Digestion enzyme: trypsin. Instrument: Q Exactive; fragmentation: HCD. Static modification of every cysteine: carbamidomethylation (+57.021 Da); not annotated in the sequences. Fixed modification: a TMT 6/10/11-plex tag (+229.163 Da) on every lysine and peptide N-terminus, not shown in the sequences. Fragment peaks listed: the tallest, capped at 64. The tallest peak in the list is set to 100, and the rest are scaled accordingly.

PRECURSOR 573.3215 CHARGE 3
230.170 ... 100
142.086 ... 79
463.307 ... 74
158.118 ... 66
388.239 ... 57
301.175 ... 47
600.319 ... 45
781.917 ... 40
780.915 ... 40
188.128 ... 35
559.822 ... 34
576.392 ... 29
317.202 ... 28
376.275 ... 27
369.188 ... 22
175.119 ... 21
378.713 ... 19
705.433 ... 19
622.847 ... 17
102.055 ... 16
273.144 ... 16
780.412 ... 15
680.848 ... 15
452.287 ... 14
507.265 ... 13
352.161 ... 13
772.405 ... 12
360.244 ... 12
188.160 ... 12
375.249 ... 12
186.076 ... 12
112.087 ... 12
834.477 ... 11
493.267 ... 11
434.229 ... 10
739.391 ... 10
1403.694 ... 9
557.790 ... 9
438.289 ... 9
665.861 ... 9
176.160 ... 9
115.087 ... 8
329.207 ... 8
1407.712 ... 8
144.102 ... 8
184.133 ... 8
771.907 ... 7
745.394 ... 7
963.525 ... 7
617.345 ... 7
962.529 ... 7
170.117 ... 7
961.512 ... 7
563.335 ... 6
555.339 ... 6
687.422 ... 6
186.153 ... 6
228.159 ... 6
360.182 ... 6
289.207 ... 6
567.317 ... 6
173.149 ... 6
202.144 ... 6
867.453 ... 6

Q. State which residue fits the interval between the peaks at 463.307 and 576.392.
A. The gap amounts to 113.085; the matching residue is leucine or isoleucine (L/I) at residue mass 113.084.

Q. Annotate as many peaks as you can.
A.
* 376.275 = y1
* 463.307 = y2
* 576.392 = y3
* 705.433 = y4
* 834.477 = y5
* 962.529 = y6
* 559.822 = y7^2
* 665.861 = y9^2
* 317.202 = b1
* 388.239 = b2
* 600.319 = b4
* 378.713 = b5^2
* 507.265 = b7^2
* 687.422 = y4-H2O
* 739.391 = b5-NH3
* 867.453 = b6-NH3
* 434.229 = b6-NH3^2
* 289.207 = a1
* 360.244 = a2
* 567.317 = parent-H2O^3
* 369.188 = internal PDR
* 102.055 = imm(E)
* 112.087 = imm(R-NH3)
* 230.170 = tag ion
* 963.525 = y6 isotope

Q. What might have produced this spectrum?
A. SAPDRQEEISK (99%)

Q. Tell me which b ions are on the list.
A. b1, b2, b4, b5 and b7.

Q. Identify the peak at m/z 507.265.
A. The identity of the m/z 507.265 peak is b7^2: the first 7 residues (SAPDRQE), charge 2+.

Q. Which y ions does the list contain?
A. y1, y2, y3, y4, y5, y6, y7 and y9.

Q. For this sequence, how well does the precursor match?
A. Computed m/z 573.3210, giving +0.9 ppm error.